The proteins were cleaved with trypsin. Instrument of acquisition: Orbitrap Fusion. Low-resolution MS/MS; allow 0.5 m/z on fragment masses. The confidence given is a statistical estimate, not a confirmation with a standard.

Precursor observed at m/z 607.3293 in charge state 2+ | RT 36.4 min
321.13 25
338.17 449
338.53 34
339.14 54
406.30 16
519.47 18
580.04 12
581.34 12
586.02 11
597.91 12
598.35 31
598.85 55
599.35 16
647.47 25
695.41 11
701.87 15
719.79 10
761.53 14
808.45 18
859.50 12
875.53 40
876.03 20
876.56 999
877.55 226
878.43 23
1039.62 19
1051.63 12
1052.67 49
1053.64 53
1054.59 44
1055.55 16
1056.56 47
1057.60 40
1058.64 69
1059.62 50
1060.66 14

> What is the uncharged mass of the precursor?
The m/z less the proton mass (1.00728), all multiplied by 2, is 1212.644 Da.

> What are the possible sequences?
{"(+304.21)-TIQNDYR": "99%"}

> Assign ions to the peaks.
* 321.13 = y2-NH3
* 338.17 = y2
* 598.35 = parent-H2O++
* 647.47 = b3
* 761.53 = b4
* 876.56 = b5
* 877.55 = b5 M+1
* 1039.62 = b6

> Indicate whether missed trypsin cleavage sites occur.
Zero missed sites.

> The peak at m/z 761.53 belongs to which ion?
The peak at m/z 761.53 is assigned to b4, which represents the first 4 residues (TIQN), charge 1+.

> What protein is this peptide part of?
Carbonic anhydrase (CA6, F7GGG0), residues 262 to 268 (other genes whose proteins hold it: 1).

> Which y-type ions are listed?
y2.